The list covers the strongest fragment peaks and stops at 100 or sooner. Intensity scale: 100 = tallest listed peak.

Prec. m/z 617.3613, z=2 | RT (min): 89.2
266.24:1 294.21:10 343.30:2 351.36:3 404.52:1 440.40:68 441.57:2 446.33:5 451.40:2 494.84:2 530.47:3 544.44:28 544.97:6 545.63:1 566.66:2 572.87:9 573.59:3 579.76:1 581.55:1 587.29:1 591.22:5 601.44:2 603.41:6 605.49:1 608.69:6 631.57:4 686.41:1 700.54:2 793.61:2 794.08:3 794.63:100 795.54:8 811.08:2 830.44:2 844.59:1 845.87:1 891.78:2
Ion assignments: y5 440.40, y5 M+1 441.57, y6 603.41, precursor-H2O^2+ 608.69, b3 631.57, b4 794.63, b4 M+1 795.54, b5 891.78
Call: [+304.2071]-VQVYPPVGA
Conf.: 99%
Mods: a TMTpro tag on the N-terminus
Monoisotopic mass: 1232.7090 Da
Mass error: -0.7 ppm
Share of listed intensity explained: 65%
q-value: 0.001
Source protein: S-arrestin (Sag, P20443)
Species: Mus musculus
Observed mass: 1232.708 Da
Order taken from the database: V1-V3, P6-A9

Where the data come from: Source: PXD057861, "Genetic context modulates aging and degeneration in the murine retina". The sample is from Mus musculus. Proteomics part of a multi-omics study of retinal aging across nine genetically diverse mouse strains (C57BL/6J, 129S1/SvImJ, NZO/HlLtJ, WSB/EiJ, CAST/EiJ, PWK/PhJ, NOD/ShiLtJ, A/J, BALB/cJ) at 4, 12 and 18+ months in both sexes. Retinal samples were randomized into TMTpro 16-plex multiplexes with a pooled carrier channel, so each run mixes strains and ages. Digestion enzyme: trypsin. MS instrument: Orbitrap Eclipse | fragmentation: CID. Fragment m/z values are accurate only to about 0.5.